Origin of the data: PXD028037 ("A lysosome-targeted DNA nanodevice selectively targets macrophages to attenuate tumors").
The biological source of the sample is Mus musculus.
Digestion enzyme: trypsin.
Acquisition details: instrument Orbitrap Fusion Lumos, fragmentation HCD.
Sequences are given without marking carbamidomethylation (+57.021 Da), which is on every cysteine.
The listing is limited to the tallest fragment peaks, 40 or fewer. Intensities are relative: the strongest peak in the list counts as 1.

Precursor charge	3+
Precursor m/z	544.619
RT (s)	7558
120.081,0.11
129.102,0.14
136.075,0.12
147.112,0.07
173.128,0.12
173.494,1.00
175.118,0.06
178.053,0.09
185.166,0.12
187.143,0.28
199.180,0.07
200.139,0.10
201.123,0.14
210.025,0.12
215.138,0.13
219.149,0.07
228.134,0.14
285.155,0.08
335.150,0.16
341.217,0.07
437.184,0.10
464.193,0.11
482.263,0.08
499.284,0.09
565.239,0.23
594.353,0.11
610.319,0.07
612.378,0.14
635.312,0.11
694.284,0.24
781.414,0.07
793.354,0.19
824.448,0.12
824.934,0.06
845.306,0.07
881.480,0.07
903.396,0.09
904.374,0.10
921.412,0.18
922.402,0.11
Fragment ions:
175.12  y1+ +R
335.15  y2+ +C
464.19  y3+ +E
565.24  y4+ +T
694.28  y5+ +E
793.35  y6+ +V
921.41  y7+ +Q
215.14  b2+ +TL
499.28  b5+ +GIN
612.38  b6+ +L
903.40  y7-H2O+
904.37  y7-NH3+
482.26  b5-NH3+
594.35  b6-H2O+
187.14  a2+
285.16  int GIN
341.22  int INL
Peptide candidates:
#1 TLGINLVQVETECR (very strong, 99%)
Calculated mass: 1630.8349 Da; Share of listed intensity explained: 42%; Backbone bonds with an ion: 10 of 13; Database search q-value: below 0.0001; From protein: Coiled-coil domain-containing protein 22 (Ccdc22, Q9JIG7); Protein positions: 357-370; Protein's organism: Mus musculus; Neutral mass: 1630.835 Da; Order not shown by the fragments: T1-L2, G3-N5